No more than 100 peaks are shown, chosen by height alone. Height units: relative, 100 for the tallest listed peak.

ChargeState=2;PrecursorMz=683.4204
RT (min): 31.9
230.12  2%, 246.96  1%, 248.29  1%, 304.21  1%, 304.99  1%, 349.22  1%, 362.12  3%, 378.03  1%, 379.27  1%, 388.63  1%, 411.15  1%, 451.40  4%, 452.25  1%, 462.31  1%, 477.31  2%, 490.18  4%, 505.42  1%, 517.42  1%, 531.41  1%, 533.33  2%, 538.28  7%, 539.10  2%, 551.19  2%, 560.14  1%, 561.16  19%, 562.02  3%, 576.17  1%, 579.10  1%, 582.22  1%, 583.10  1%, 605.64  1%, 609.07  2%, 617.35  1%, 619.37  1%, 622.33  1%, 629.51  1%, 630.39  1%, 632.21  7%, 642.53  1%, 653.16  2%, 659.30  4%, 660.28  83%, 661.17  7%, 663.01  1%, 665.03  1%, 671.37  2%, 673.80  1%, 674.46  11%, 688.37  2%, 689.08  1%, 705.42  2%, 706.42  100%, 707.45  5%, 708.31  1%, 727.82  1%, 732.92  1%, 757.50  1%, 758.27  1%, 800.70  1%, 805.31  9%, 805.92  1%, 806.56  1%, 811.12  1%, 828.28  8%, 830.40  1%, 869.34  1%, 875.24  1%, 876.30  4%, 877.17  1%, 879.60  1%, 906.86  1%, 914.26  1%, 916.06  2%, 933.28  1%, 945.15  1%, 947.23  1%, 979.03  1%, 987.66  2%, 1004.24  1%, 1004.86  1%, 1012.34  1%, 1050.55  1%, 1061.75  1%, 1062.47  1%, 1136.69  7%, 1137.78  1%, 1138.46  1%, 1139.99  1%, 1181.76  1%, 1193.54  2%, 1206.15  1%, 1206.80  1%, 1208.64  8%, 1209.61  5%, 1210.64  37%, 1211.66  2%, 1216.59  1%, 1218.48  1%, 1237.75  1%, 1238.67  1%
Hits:
* [TMTpro]-GQAVPASK[TMTpro] (confident)
PTMs: a TMTpro tag on the N-terminus and a TMTpro tag on K8
Elemental formula: C48[13C]14H106N12[15N]4O17
Calculated mass: 1364.8273 Da
Precursor mass error: -0.8 ppm
Intensity explained: 69%
Bonds covered: 6 of 7
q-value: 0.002
From protein: Synaptopodin (SYNPO, Q8N3V7)
Ions assigned: 451.40 y1+ | 538.28 y2+ | 706.42 y4+ | 805.31 y5+ | 876.30 y6+ | 362.12 b1+ | 490.18 b2+ | 561.16 b3+ | 660.28 b4+ | 828.28 b6+ | 632.21 a4+ | 674.46 prec-H2O++ | 452.25 y1+ M+1 | 539.10 y2+ M+1 | 562.02 b3+ M+1 | 661.17 b4+ M+1 | 707.45 y4+ M+1 | 877.17 y6+ M+1

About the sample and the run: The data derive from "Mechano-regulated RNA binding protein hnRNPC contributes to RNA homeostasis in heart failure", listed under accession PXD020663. The sample is from Homo sapiens. Proteolysis: trypsin. Fragment spectra were generated by CID and measured on Orbitrap Fusion Lumos. MS2 resolution: low (0.5 m/z tolerance).